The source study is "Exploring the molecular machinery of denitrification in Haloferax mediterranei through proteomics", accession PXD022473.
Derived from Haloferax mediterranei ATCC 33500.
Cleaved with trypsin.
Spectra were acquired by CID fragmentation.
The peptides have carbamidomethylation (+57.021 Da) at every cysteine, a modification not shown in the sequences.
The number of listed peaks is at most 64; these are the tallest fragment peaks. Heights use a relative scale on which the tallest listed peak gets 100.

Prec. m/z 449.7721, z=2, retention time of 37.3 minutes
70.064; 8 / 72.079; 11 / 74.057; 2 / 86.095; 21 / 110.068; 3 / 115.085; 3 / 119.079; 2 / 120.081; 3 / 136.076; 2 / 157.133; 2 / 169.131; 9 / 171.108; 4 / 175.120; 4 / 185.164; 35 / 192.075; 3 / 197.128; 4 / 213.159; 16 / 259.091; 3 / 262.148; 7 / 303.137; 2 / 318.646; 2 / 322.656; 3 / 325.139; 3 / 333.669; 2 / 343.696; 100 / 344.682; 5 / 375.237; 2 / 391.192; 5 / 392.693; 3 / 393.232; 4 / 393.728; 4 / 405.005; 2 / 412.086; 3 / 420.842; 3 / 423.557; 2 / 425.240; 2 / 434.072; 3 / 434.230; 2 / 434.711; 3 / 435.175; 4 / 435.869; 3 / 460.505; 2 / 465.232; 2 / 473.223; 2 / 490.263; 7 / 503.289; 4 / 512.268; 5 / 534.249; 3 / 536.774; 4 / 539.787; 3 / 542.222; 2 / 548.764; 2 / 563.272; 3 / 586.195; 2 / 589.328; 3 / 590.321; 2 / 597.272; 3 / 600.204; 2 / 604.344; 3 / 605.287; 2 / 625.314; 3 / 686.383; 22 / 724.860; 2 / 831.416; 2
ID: LVPVVESR [firm, 99%]
Molecular formula: C40H71N11O12 | Calculated monoisotopic mass: 897.5284 Da | Bonds covered: 7 of 7 | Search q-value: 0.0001 | Source protein: DUF373 family protein (HFX_0856, I3R2W7) | Observed mass: 897.530 Da | Residues whose order the peaks leave open: none
Ion assignments:
70.064; 8 "imm P" / 72.079; 11 "imm V" / 74.057; 2 "n/a" / 86.095; 21 "imm L/I" / 110.068; 3 "n/a" / 115.085; 3 "n/a" / 119.079; 2 "n/a" / 120.081; 3 "n/a" / 136.076; 2 "n/a" / 157.133; 2 "n/a" / 169.131; 9 "n/a" / 171.108; 4 "n/a" / 175.120; 4 "y1" / 185.164; 35 "a2" / 192.075; 3 "n/a" / 197.128; 4 "VP internal" / 213.159; 16 "b2" / 259.091; 3 "n/a" / 262.148; 7 "y2" / 303.137; 2 "n/a" / 318.646; 2 "n/a" / 322.656; 3 "n/a" / 325.139; 3 "n/a" / 333.669; 2 "n/a" / 343.696; 100 "y6++" / 344.682; 5 "n/a" / 375.237; 2 "n/a" / 391.192; 5 "y3" / 392.693; 3 "n/a" / 393.232; 4 "y7++" / 393.728; 4 "n/a" / 405.005; 2 "n/a" / 412.086; 3 "n/a" / 420.842; 3 "n/a" / 423.557; 2 "n/a" / 425.240; 2 "PVVE internal" / 434.072; 3 "n/a" / 434.230; 2 "n/a" / 434.711; 3 "n/a" / 435.175; 4 "n/a" / 435.869; 3 "n/a" / 460.505; 2 "n/a" / 465.232; 2 "n/a" / 473.223; 2 "n/a" / 490.263; 7 "y4" / 503.289; 4 "n/a" / 512.268; 5 "PVVES internal" / 534.249; 3 "n/a" / 536.774; 4 "n/a" / 539.787; 3 "n/a" / 542.222; 2 "n/a" / 548.764; 2 "n/a" / 563.272; 3 "n/a" / 586.195; 2 "n/a" / 589.328; 3 "y5" / 590.321; 2 "n/a" / 597.272; 3 "n/a" / 600.204; 2 "n/a" / 604.344; 3 "n/a" / 605.287; 2 "n/a" / 625.314; 3 "n/a" / 686.383; 22 "y6" / 724.860; 2 "n/a" / 831.416; 2 "n/a"